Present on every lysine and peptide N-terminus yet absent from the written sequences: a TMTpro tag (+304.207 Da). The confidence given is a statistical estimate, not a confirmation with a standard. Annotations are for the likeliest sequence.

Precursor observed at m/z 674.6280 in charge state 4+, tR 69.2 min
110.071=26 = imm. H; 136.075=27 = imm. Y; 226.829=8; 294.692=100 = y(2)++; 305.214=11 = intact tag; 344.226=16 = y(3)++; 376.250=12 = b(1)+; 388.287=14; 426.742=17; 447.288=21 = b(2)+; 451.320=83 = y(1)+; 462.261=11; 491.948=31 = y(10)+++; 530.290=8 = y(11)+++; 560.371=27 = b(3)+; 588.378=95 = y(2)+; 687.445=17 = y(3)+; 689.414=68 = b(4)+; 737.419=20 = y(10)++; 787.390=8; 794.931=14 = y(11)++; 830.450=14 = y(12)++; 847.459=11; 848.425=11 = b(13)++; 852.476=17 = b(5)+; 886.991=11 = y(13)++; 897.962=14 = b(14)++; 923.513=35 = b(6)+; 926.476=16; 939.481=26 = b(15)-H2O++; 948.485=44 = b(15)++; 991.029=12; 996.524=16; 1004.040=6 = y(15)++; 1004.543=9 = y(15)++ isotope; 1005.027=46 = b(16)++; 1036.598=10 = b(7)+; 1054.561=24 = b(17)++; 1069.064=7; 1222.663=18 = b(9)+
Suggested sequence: AAIEYAIAN[Deamidated]DRDSVTLVHK, probability 99%
Molecular formula: C107[13C]14H197N27[15N]4O37
Theoretical neutral mass: 2694.4838 Da
Error: -0.3 ppm
Intensity explained: 88%
Backbone bonds with an ion: 15 of 18
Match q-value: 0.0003
Order not fixed by the main ion series: D10-S13

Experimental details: The proteins had been digested by trypsin. The instrument in this experiment was Orbitrap Fusion Lumos.